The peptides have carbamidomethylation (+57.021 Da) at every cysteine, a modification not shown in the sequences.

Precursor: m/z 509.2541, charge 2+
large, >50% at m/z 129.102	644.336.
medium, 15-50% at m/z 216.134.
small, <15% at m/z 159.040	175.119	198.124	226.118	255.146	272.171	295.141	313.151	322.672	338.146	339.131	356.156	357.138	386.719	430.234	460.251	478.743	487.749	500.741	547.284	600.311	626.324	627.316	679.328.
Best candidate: [Carbamyl]-DSKPSSTPR
How sure: 0.99
Lower-ranked matches: -
PTMs: carbamylation on the N-terminus
Monoisotopic mass: 1016.4887 Da
Share of listed intensity explained: 64%
Backbone bonds with an ion: 7 of 8
Source protein: Nucleophosmin (NPM1, P06748)
Residues: 213-221
Organism: Homo sapiens
Measured neutral mass: 1016.494 Da
Order not fixed by the main ion series: S6-T7
Fragment ions:
159.040 → b1
175.119 → y1
198.124 → internal SK-H2O
216.134 → internal SK
255.146 → y2-NH3
272.171 → y2
322.672 → y6 2+
356.156 → b3-H2O
357.138 → b3-NH3
386.719 → y7 2+
430.234 → y8 2+
460.251 → y4
500.741 → precursor-NH3 2+
547.284 → y5
626.324 → y6-H2O
644.336 → y6

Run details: The biological source of the sample is Homo sapiens. Sample details: material: cell line; strain: SNU119. Digest: trypsin. Method used for fragmentation: HCD.